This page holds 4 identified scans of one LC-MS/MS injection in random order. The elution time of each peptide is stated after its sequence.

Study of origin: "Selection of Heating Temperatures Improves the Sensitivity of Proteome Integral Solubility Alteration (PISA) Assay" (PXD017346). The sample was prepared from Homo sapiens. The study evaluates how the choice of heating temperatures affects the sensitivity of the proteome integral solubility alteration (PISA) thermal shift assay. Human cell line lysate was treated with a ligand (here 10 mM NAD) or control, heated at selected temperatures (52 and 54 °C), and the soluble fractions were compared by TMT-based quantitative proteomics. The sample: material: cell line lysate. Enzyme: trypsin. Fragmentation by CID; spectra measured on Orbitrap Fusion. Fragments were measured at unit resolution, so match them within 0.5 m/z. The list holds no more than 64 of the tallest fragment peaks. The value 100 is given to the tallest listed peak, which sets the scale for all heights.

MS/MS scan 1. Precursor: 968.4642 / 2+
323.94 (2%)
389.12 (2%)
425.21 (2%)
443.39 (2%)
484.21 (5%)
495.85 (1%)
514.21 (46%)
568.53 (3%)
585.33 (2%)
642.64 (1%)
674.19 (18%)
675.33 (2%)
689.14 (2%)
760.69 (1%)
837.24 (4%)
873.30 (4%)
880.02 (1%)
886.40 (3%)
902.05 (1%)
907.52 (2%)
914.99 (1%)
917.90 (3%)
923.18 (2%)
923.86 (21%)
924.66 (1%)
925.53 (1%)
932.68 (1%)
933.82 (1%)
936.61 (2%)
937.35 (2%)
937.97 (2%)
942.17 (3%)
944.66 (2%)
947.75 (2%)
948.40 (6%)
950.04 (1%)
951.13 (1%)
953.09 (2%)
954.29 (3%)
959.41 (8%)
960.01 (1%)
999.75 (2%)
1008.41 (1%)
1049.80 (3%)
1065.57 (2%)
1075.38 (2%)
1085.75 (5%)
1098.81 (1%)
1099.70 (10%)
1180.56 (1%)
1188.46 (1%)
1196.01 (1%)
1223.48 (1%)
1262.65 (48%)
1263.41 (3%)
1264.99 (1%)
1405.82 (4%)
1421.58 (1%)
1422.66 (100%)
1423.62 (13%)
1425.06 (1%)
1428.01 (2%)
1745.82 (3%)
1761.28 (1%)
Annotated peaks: 514.21 is y5; 674.19 is y6; 837.24 is y7; 1065.57 is y9; 1099.70 is b8; 1262.65 is b9; 1422.66 is b10; 1745.82 is b13; 959.41 is parent-H2O++; 675.33 is y6 M+1; 1423.62 is b10 M+1
Leading candidate: (tmt)-EGILNDDIYC(cam)PPETA
Certainty: 99%
Eluted at 33.1 min

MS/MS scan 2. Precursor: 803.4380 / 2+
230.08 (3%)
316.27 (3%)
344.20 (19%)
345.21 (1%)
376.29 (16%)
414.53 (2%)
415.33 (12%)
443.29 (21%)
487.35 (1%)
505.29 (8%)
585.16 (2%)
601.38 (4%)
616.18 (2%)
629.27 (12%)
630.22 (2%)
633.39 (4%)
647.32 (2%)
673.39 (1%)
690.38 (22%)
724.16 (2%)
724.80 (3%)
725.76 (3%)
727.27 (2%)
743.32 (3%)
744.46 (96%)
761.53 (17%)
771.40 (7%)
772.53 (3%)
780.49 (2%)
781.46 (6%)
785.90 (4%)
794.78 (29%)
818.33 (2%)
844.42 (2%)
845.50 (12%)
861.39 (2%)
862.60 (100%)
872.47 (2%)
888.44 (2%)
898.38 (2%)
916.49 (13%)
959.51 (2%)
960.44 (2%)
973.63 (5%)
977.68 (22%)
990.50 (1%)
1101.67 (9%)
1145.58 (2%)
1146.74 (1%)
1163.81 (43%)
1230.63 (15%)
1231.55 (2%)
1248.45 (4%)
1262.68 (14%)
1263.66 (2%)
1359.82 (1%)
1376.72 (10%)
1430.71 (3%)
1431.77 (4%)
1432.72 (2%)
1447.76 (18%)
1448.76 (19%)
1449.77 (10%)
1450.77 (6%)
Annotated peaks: 376.29 is y1; 505.29 is y2; 633.39 is y3; 690.38 is y4; 761.53 is y5; 862.60 is y6; 977.68 is y7; 1163.81 is y8; 1262.68 is y9; 344.20 is b1; 443.29 is b2; 629.27 is b3; 744.46 is b4; 845.50 is b5; 916.49 is b6; 973.63 is b7; 1101.67 is b8; 1230.63 is b9; 743.32 is y5-H2O; 844.42 is y6-H2O; 959.51 is y7-H2O; 1145.58 is y8-H2O; 727.27 is b4-NH3; 898.38 is b6-H2O; 316.27 is a1; 415.33 is a2; 601.38 is a3; 794.78 is parent-H2O++; 630.22 is b3 M+1; 1146.74 is y8-H2O M+1; 1231.55 is b9 M+1; 1263.66 is y9 M+1
Leading candidate: (tmt)-NVWDTAGQEK(tmt)
Certainty: 99%
Eluted at 11.2 min

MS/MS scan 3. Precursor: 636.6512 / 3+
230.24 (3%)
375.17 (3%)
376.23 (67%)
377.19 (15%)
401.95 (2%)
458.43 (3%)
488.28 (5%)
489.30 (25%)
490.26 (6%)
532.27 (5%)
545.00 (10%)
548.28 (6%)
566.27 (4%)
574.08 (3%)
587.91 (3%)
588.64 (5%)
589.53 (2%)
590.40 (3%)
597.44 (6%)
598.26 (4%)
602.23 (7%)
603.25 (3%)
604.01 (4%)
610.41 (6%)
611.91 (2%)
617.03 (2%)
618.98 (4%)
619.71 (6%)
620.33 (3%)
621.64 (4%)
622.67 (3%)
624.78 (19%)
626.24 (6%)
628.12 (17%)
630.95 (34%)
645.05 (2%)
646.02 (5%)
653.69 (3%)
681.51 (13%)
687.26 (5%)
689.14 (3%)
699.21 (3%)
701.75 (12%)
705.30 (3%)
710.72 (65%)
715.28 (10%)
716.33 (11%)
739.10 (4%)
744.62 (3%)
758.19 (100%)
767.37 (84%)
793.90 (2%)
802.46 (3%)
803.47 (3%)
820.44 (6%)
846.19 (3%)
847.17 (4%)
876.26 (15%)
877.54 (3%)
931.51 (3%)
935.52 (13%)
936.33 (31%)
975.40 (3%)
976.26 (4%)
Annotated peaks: 376.23 is y1; 489.30 is y2; 590.40 is y3; 705.30 is y4; 820.44 is y5; 597.44 is y8++; 602.23 is b6; 715.28 is b7; 975.40 is b9; 545.00 is b10++; 710.72 is b13++; 802.46 is y5-H2O; 701.75 is b13-H2O++ or b13-NH3++; 716.33 is y11-NH3++ or y11-H2O++; 630.95 is parent-H2O+++; 377.19 is y1 M+1; 490.26 is y2 M+1; 603.25 is b6 M+1
Leading candidate: C(cam)GNQAAIMELDDTLK(tmt)
Certainty: 99%
Eluted at 27.4 min

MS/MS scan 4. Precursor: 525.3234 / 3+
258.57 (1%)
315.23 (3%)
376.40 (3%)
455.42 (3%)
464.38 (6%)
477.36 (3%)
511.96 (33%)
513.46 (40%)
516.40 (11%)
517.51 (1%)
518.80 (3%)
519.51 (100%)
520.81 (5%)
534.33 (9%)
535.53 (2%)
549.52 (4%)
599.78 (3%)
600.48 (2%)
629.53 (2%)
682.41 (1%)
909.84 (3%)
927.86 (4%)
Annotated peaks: 477.36 is y2; 534.33 is y3; 682.41 is b4; 464.38 is b7++; 520.81 is b8++; 549.52 is b9++; 599.78 is b10++; 516.40 is y3-H2O; 629.53 is y4-H2O; 455.42 is b7-H2O++; 519.51 is parent-H2O+++; 517.51 is y3-H2O M+1; 535.53 is y3 M+1
Leading candidate: (tmt)-PLLESGTLGTK(tmt)
Certainty: 99%
Eluted at 23.8 min